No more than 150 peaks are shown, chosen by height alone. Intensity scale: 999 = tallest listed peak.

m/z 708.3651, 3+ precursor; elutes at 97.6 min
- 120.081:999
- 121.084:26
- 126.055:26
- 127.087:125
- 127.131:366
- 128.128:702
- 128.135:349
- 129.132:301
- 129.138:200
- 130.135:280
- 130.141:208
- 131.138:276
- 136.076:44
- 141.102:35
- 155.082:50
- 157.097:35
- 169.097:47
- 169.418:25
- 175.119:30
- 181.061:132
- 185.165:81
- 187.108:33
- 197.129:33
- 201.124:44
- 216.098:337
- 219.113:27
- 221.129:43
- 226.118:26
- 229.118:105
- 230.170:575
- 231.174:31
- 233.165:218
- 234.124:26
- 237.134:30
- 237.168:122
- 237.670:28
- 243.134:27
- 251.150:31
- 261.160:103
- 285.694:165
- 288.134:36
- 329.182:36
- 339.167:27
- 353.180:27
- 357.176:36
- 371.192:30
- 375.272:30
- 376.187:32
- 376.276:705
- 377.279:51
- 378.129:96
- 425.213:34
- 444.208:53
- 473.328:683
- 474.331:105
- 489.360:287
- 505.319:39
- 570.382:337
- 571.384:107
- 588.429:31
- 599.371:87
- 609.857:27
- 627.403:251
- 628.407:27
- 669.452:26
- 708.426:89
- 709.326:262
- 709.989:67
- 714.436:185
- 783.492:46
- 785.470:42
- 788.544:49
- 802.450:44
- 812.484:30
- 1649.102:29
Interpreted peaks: 376.276 is y1 +K[TMT6plex]; 473.328 is y2 +P; 237.168 is y2(2+); 570.382 is y3 +P; 285.694 is y3(2+); 627.403 is y4 +G; 714.436 is y5 +S; 785.470 is y6 +A; 216.098 is b2 +SQ; 329.182 is b3 +L; 444.208 is b4 +D; 127.087 is int GP-CO; 155.082 is int GP; 157.097 is int VG; 201.124 is int LD-CO; 219.113 is int FA; 229.118 is int LD; 233.165 is int LF-CO; 261.160 is int LF; 339.167 is int SGPP; 357.176 is int QLD; 376.187 is int DLF; 378.129 is int FDD; 120.081 is F immonium; 230.170 is cleaved tag; 127.131 is reporter; 128.128 is reporter; 128.135 is reporter; 129.132 is reporter; 129.138 is reporter; 130.135 is reporter; 130.141 is reporter; 131.138 is reporter; 121.084 is F immonium isotope; 231.174 is cleaved tag isotope; 237.670 is y2(2+) isotope; 377.279 is y1 isotope; 474.331 is y2 isotope; 571.384 is y3 isotope; 628.407 is y4 isotope
Assignment: SQLDLFDDVGTFASGPPK[TMT6plex]
Match confidence: almost certain
Modified residues: a TMT 6/10/11-plex tag on K18
Monoisotopic mass: 2122.0785 Da
Error: -2.4 ppm
Backbone bonds with an ion: 9 of 17
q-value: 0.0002
Protein match: ADP-ribosylation factor GTPase-activating protein 2 (Arfgap2, Q99K28)
Organism: Mus musculus
Measured neutral mass: 2122.073 Da
Residues whose order the peaks leave open: S1-Q2, L5-F12

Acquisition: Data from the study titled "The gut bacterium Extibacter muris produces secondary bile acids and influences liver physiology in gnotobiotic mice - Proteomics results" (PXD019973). The sample originates from Mus musculus. Experimental condition: material: liver. Digestion enzyme: trypsin. Recorded on Q Exactive HF.